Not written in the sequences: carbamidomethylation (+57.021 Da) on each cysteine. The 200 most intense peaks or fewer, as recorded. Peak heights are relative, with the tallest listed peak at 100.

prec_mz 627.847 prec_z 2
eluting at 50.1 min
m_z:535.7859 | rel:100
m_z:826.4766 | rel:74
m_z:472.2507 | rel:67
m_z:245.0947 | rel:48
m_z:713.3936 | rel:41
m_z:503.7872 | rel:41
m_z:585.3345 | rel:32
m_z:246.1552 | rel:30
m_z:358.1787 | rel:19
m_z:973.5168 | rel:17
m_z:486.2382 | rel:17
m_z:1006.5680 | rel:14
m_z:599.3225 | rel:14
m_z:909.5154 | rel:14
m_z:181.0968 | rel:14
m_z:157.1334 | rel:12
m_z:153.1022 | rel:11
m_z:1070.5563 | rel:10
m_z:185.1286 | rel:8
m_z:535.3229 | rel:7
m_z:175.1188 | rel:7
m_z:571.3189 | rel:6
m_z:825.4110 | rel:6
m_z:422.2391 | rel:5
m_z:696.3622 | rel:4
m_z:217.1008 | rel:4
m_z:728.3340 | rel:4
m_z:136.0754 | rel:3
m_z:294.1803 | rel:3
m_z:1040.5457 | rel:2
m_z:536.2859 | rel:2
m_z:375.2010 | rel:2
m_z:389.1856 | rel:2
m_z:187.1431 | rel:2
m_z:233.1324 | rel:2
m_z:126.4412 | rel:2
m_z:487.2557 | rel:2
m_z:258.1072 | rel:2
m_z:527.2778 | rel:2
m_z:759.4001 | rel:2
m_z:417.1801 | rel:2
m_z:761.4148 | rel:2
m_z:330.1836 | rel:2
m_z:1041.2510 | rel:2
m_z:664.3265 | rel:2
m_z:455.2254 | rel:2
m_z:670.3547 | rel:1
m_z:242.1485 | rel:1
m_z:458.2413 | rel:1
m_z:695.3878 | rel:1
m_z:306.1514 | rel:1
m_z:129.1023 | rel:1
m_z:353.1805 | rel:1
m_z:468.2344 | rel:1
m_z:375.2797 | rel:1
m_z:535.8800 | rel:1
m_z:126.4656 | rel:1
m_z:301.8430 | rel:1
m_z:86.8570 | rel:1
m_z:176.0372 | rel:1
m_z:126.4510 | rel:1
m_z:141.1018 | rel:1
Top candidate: LAPM(ox)LQIPEAR (confident)
Calculated monoisotopic mass: 1253.6802 Da
Share of listed intensity explained: 86%
Bond coverage: 9 of 10
Measured neutral mass: 1253.679 Da
Marked peaks:
ion	m/z
a2+	157.1334
y1+	175.1188
b2+	185.1286
PM(ox)-CO internal	217.1008
LQ internal	242.1485
PM(ox) internal	245.0947
y2+	246.1552
PM(ox)L internal	358.1787
y3+	375.2010
M(ox)LQ internal	389.1856
y4-NH3+	455.2254
y4+	472.2507
PM(ox)LQ internal	486.2382
y8++	487.2557
y9-CH4SO++	503.7872
y9-NH3++	527.2778
y9++	535.7859
y9++ 13C	536.2859
y5+	585.3345
PM(ox)LQI internal	599.3225
b6+	670.3547
y6-H2O+	695.3878
y6-NH3+	696.3622
y6+	713.3936
y7+	826.4766
y8-CH4SO+	909.5154
y8+	973.5168
y9-CH4SO+	1006.5680
y9+	1070.5563

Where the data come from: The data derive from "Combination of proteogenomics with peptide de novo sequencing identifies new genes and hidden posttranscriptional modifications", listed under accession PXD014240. Sampled organism(s): Sordaria macrospora. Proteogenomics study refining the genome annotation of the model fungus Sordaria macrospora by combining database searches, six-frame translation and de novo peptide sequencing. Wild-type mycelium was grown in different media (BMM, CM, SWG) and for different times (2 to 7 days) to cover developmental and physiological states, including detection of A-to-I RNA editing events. Experimental condition: strain: R19027 (wild type); genotype: wild type; genome: PRJNA391581; material: mycelium; time: 7 days; medium: BMM liquid medium; method: trypsin digestion, pH 8. Digestion protease: trypsin.